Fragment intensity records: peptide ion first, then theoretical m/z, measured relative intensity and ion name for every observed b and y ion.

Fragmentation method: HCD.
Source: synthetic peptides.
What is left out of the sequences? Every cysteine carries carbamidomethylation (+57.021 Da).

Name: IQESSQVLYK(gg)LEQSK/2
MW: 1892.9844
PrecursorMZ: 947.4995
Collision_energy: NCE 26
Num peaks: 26
234.145 140 y2
242.150 480 b2
362.203 150 y3
371.193 280 b3
458.225 110 b4
491.246 290 y4
545.257 50 b5
604.330 380 y5
673.315 150 b6
762.407 60 y12++
772.384 420 b7
826.928 410 y13++
846.468 569 y6
885.468 200 b8
890.957 420 y14++
1009.531 799 y7
1048.531 130 b9
1122.615 999 y8
1221.684 440 y9
1290.669 140 b10
1349.742 200 y10
1403.753 80 b11
1436.774 270 y11
1523.806 280 y12
1532.796 80 b12
1652.849 380 y13

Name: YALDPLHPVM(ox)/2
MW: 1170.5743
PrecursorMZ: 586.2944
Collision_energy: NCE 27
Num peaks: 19
166.053 80 y1
235.108 999 b2
265.122 10 y2
348.192 180 b3
355.189 220 y6++
362.174 240 y3
412.702 10 y7++
463.219 330 b4
469.244 70 y8++
499.233 110 y4
504.763 20 y9++
612.317 30 y5
673.356 20 b6
709.370 929 y6
810.414 60 b7
824.397 529 y7
937.481 609 y8
1006.536 40 b9
1008.518 170 y9

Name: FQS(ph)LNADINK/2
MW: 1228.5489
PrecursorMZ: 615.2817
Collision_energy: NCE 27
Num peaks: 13
147.113 230 y1
261.156 490 y2
276.134 889 b2
374.240 330 y3
443.133 180 b3
489.267 280 y4
541.748 270 y9++
560.304 360 y5
670.260 70 b5
674.347 739 y6
741.297 80 b6
787.431 450 y7
954.429 999 y8

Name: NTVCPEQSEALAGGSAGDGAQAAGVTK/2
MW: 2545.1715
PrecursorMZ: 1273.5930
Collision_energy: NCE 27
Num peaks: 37
147.113 19 y1
216.098 113 b2
248.160 132 y2
315.166 170 b3
347.229 38 y3
404.250 302 y4
475.197 264 b4
475.287 226 y5
546.325 170 y6
674.383 113 y7
701.292 57 b6
745.420 38 y8
802.442 283 y9
829.351 132 b7
916.383 75 b8
917.469 38 y10
974.490 320 y11
1036.498 735 y23++
1045.527 170 y12
1116.514 829 y24++
1132.559 170 y13
1166.048 132 y25++
1189.581 245 y14
1216.572 19 y26++
1229.547 226 b11
1246.602 999 y15
1300.584 207 b12
1317.639 829 y16
1357.605 38 b13
1430.723 283 y17
1501.760 283 y18
1572.696 38 b16
1630.803 113 y19
1717.835 170 y20
1744.744 57 b18
1845.894 38 y21
1974.936 19 y22

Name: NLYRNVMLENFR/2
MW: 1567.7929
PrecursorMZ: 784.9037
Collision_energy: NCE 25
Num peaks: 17
175.119 460 y1
228.134 260 b2
322.187 190 y2
436.230 979 y3
547.299 280 b4
565.273 150 y4
678.357 150 y5
727.882 120 y11++
760.410 170 b6
809.397 450 y6
891.451 270 b7
908.466 200 y7
1004.535 260 b8
1022.509 350 y8
1133.577 999 b9
1247.620 250 b10
1394.688 310 b11

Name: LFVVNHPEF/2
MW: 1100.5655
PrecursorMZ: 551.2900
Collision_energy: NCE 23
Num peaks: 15
166.086 30 y1
261.160 599 b2
360.228 150 b3
392.182 60 y3
421.214 70 y7++
459.297 30 b4
468.751 30 b8++
494.748 60 y8++
529.241 30 y4
643.283 150 y5
710.398 30 b6
742.352 400 y6
841.420 999 y7
936.494 20 b8
988.489 140 y8

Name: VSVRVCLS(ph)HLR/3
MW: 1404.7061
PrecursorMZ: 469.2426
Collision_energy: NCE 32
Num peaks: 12
175.119 999 y1
187.108 589 b2
213.135 80 y3++
271.176 100 b5++
288.203 330 y2
425.262 350 y3
442.277 200 b4
541.346 140 b5
592.260 110 y4
610.310 410 y9++
653.826 699 y10++
701.376 270 b6

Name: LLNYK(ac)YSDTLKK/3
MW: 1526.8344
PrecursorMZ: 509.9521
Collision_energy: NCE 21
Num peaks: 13
147.113 10 y1
227.175 120 b2
341.218 20 b3
427.735 10 y7++
504.282 50 b4
512.787 30 y8++
594.319 90 y9++
651.340 999 y10++
674.387 20 b5
691.398 20 y6
707.882 270 y11++
854.462 30 y7
1024.567 20 y8

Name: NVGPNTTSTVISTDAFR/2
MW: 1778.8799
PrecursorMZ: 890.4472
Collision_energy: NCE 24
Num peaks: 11
214.119 143 b2
696.331 357 y6
755.381 357 y14++
783.892 999 y15++
809.415 285 y7
833.426 143 y16++
908.484 71 y8
1009.531 143 y9
1096.563 214 y10
1197.611 143 y11
1566.776 71 y15

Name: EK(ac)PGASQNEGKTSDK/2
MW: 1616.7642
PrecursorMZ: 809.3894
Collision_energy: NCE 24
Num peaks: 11
300.155 280 b2
450.219 30 y4
525.267 20 b5
635.336 30 y6
659.815 999 y13++
736.337 20 b14++
744.868 60 y14++
878.421 20 y8
1093.512 50 y10
1221.571 20 y12
1318.623 430 y13

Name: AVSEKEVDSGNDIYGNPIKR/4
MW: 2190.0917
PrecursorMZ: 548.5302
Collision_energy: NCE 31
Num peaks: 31
171.113 639 b2
175.119 280 y1
257.179 110 y4++
258.145 120 b3
303.214 70 y2
314.200 60 y5++
342.711 100 y6++
387.187 40 b4
424.243 659 y7++
480.785 260 y8++
513.351 420 y4
538.298 210 y9++
595.320 130 y10++
602.311 370 y16+++
623.831 240 y11++
627.394 120 y5
644.325 140 b6
645.325 90 y17+++
667.347 310 y12++
674.336 639 y18+++
684.415 759 y6
707.359 50 y19+++
724.860 370 y13++
743.393 60 b7
774.394 270 y14++
838.916 280 y15++
847.478 999 y7
858.420 90 b8
902.963 140 y16++
960.562 110 y8
1075.589 60 y9

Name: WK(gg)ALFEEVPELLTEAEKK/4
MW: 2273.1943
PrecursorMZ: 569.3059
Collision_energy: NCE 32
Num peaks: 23
147.113 50 y1
275.208 80 y2
386.552 130 y10+++
404.250 20 y3
445.232 30 b6++
475.287 40 y4
500.262 30 b3
530.798 30 y9++
579.324 999 y10++
604.330 60 y5
613.346 120 b4
628.858 100 y11++
693.380 60 y12++
705.378 200 y6
757.901 40 y13++
760.414 120 b5
818.462 140 y7
889.457 90 b6
931.546 200 y8
1018.499 190 b7
1060.589 100 y9
1117.568 30 b8
1157.641 190 y10